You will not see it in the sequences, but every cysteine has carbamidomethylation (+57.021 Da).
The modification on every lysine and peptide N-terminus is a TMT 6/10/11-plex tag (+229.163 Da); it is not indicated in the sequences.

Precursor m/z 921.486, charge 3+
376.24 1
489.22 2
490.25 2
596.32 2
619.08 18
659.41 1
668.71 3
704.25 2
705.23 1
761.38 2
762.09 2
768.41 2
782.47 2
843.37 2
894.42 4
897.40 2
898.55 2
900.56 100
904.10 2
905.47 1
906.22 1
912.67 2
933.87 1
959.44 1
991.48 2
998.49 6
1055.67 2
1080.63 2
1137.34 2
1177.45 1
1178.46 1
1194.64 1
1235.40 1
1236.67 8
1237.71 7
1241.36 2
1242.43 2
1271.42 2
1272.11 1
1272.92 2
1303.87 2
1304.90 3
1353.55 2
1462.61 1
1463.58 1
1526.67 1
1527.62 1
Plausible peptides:
1) M(+15.99)IYDEASGEWVPKWGYK: 0.99
Theoretical neutral mass: 2761.4394 Da
Bonds covered: 5 of 16
Organism: Saccharomyces cerevisiae
Neutral mass: 2761.436 Da
Order not shown by the fragments: M1-D4, E5-E9, P12-K13, W14-K17
What each peak is:
376.24 1 ?
489.22 2 ?
490.25 2 ?
596.32 2 ?
619.08 18 y6²⁺
659.41 1 ?
668.71 3 y7²⁺
704.25 2 ?
705.23 1 ?
761.38 2 ?
762.09 2 ?
768.41 2 b4
782.47 2 y4
843.37 2 ?
894.42 4 ?
897.40 2 ?
898.55 2 ?
900.56 100 ?
904.10 2 ?
905.47 1 ?
906.22 1 ?
912.67 2 ?
933.87 1 ?
959.44 1 ?
991.48 2 ?
998.49 6 y13²⁺
1055.67 2 ?
1080.63 2 ?
1137.34 2 ?
1177.45 1 ?
1178.46 1 ?
1194.64 1 ?
1235.40 1 ?
1236.67 8 y6
1237.71 7 y6 iso1
1241.36 2 b9
1242.43 2 b9 iso1
1271.42 2 ?
1272.11 1 ?
1272.92 2 ?
1303.87 2 ?
1304.90 3 ?
1353.55 2 ?
1462.61 1 ?
1463.58 1 ?
1526.67 1 ?
1527.62 1 ?

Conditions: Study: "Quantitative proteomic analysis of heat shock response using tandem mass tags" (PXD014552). The analysed material came from Saccharomyces cerevisiae. Conditions of this sample: run type: fraction series; method: TMT 2-plex, multinotch SPS-MS3, Orbitrap Fusion; fraction: super-fraction 11. MS2 resolution: low (0.5 m/z tolerance).